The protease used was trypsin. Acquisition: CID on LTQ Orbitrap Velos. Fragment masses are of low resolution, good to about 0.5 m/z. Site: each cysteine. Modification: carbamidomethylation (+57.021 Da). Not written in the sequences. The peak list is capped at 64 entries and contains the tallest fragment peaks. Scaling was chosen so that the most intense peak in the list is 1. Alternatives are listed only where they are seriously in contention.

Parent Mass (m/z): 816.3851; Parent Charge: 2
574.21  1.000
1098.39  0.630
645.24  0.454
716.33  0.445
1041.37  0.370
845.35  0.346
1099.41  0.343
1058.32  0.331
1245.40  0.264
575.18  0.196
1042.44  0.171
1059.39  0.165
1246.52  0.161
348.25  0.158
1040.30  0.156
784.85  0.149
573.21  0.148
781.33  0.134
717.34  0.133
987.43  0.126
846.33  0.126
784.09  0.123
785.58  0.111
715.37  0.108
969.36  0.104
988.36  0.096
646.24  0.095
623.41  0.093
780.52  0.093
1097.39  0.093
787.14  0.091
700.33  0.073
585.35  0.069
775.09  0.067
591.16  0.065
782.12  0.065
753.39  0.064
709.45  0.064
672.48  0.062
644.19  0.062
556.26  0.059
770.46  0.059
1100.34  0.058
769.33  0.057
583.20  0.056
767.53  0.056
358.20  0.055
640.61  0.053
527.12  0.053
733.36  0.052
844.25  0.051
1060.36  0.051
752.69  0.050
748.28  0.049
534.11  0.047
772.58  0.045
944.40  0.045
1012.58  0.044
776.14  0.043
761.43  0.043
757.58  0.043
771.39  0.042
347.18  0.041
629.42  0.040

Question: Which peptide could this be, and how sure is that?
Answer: ASEVM[Oxidation]GPVEAAPEYR[Label:13C(6)15N(4)], probability 99%

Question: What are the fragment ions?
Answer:
* 574.21 = y4
* 1098.39 = y10
* 645.24 = y5
* 716.33 = y6
* 1041.37 = y9
* 845.35 = y7
* 1099.41 = y10 iso1
* 1058.32 = b11
* 1245.40 = y11
* 575.18 = y4 iso1
* 1042.44 = y9 iso1
* 1059.39 = b11 iso1
* 1246.52 = y11 iso1
* 348.25 = y2
* 1040.30 = b11-H2O
* 573.21 = b6-H2O
* 781.33 = y14++
* 717.34 = y6 iso1
* 987.43 = b10
* 846.33 = y7 iso1
* 969.36 = b10-H2O
* 988.36 = b10 iso1
* 646.24 = y5 iso1
* 623.41 = y11++
* 787.14 = b8
* 591.16 = b6
* 556.26 = y4-H2O
* 769.33 = b8-H2O
* 534.11 = b5
* 944.40 = y8

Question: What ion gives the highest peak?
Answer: The m/z 574.21 peak is y4, meaning the last 4 residues (PEYR), charge 1+.

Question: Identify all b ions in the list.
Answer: b5, b6, b8, b10 and b11.

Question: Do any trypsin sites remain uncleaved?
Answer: No.

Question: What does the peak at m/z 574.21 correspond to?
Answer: Peak m/z 574.21 -> y4: the last 4 residues (PEYR), charge 1+.